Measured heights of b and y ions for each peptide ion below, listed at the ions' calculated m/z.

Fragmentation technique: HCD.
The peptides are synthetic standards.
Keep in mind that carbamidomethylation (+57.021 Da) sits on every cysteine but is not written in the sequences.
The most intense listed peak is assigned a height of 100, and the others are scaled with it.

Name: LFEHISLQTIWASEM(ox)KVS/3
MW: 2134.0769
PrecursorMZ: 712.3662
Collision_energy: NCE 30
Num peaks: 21
106.0499 7 y1
205.1183 10 y2
261.1598 20 b2
333.2133 16 y3
480.2487 25 y4
484.7636 27 b8++
535.2875 46 b9++
591.8295 8 b10++
609.2913 15 y5
640.3453 59 b5
684.8691 39 b11++
696.3232 62 y6
727.3774 32 b6
767.3604 69 y7
840.4614 39 b7
953.4397 100 y8
968.5200 49 b8
1069.5676 78 b9
1167.5714 10 y10
1182.6517 40 b10
1439.7682 6 b12

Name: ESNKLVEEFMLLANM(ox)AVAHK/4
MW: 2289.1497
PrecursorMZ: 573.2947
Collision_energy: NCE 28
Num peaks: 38
147.1128 9 y1
217.0819 2 b2
284.1717 11 y2
286.6556 1 b5++
336.6785 1 y6++
355.2088 22 y3
393.7000 10 y7++
405.5510 5 y11+++
429.2185 35 y8++
454.2773 13 y4
454.5738 8 y12+++
459.2198 5 b4
465.2324 4 b8++
485.7606 80 y9++
525.3143 15 y5
538.7666 5 b9++
542.3026 100 y10++
572.3038 11 b5
604.2868 1 b10++
607.8228 74 y11++
654.0180 1 y17+++
671.3723 11 b6
672.3497 12 y6
681.3571 43 y12++
692.0323 7 y18+++
721.0430 2 y19+++
745.8784 23 y13++
752.8894 2 b13++
786.3927 24 y7
800.4149 8 b7
810.3997 21 y14++
857.4298 44 y8
859.9338 3 y15++
929.4575 14 b8
970.5139 23 y9
1076.5259 7 b9
1083.5979 7 y10
1207.5664 4 b10

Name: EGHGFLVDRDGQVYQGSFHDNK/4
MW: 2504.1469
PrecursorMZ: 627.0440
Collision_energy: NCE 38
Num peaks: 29
131.0815 2 y2++
147.1128 16 y1
187.0713 2 b2
257.1244 5 y4++
261.1557 36 y2
324.1302 33 b3
330.6586 4 y5++
374.1747 3 y6++
376.1807 18 b10+++
376.1827 18 y3
381.1517 16 b4
402.6854 4 y7++
506.2540 2 b9++
513.2416 35 y4
528.2201 15 b5
563.7675 20 b10++
592.2782 26 b11++
641.3042 17 b6
656.3074 100 b12++
660.3100 15 y5
705.8417 22 b13++
740.3726 4 b7
747.3420 12 y6
804.3635 46 y7
932.4221 9 y8
989.4743 10 y17++
1095.4854 5 y9
1183.5491 3 b11
1311.6077 6 b12

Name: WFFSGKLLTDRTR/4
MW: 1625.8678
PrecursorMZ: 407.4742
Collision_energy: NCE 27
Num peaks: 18
175.1190 4 y1
216.6375 7 y3++
274.1510 1 y4++
276.1666 1 y2
324.6748 8 y5++
334.1550 1 b2
334.8733 2 y8+++
353.8805 3 y9+++
381.2169 28 y6++
382.8912 19 y10+++
431.9140 28 y11+++
437.7589 37 y7++
480.9368 46 y12+++
484.9260 1 b12+++
501.8064 5 y8++
530.3171 23 y9++
573.8331 100 y10++
647.3673 30 y11++

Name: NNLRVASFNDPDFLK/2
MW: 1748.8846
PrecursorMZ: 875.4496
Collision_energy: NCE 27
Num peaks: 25
147.1128 7 y1
229.0931 2 b2
260.1969 7 y2
407.2653 15 y3
498.2783 3 b4
566.2807 4 b10++
597.3467 1 b5
619.3450 95 y5
668.3839 6 b6
672.3206 5 b12++
734.3719 1 y6
745.8548 7 b13++
755.4158 3 b7
802.3968 5 b14++
818.4281 1 y14++
848.4149 2 y7
902.4843 4 b8
1016.5272 4 b9
1082.5153 3 y9
1131.5542 100 b10
1153.5524 1 y10
1252.6208 1 y11
1343.6339 13 b12
1490.7023 4 b13
1603.7864 4 b14

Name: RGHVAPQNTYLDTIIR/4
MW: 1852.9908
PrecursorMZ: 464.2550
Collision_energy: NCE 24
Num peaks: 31
175.1190 7 y1
225.6322 4 b4++
251.6710 2 y4++
261.1508 9 b5++
287.4877 4 b8+++
288.2030 16 y2
309.1845 2 y5++
309.6772 2 b6++
321.1703 26 b9+++
351.1888 6 b3
365.7265 5 y6++
373.7065 22 b7++
401.2871 15 y3
413.2194 1 b11+++
430.7279 46 b8++
447.2582 2 y7++
450.2572 10 b4
481.2518 100 b9++
502.3347 41 y4
521.2943 35 b5
547.6300 2 y14+++
562.7834 21 b10++
617.3617 97 y5
667.3591 2 y11++
676.8389 9 b12++
727.3628 4 b13++
730.4457 78 y6
746.4056 6 b7
860.4485 2 b8
893.5091 16 y7
961.4962 2 b9

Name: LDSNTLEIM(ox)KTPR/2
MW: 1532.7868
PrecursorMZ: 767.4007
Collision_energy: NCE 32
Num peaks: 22
175.1190 18 y1
229.1183 41 b2
272.1717 72 y2
316.1503 9 b3
373.2194 46 y3
430.1932 15 b4
501.3144 28 y4
531.2409 32 b5
552.8077 14 y9++
609.8292 13 y10++
648.3497 51 y5
653.3452 96 y11++
710.8586 24 y12++
761.4338 50 y6
773.3676 8 b7
886.4517 7 b8
890.4764 100 y7
1003.5605 67 y8
1104.6082 29 y9
1218.6511 13 y10
1305.6831 11 y11
1420.7101 8 y12

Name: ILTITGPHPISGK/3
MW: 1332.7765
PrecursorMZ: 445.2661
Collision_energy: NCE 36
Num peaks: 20
147.1128 15 y1
204.1343 13 y2
227.1754 20 b2
251.1552 3 y5++
291.1663 46 y3
319.6847 5 y6++
328.2231 3 b3
368.2110 7 y7++
396.7218 11 y8++
404.2504 8 y4
447.2456 25 y9++
501.3031 100 y5
503.7876 5 y10++
554.3115 3 y11++
638.3621 11 y6
735.4148 15 y7
792.4363 24 y8
893.4839 58 y9
1006.5680 5 y10
1107.6157 2 y11

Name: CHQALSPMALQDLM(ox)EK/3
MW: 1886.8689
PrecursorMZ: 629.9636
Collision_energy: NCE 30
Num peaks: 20
147.1128 30 y1
276.1554 11 y2
298.0968 25 b2
397.6843 76 b7++
423.1908 12 y3
426.1554 25 b3
446.7259 10 y7++
463.2046 15 b8++
497.1925 32 b4
498.7231 31 b9++
536.2748 27 y4
596.2910 24 y10++
610.2766 40 b5
651.3018 57 y5
697.3086 75 b6
779.3604 76 y6
892.4445 100 y7
925.4019 30 b8
963.4816 45 y8
996.4390 39 b9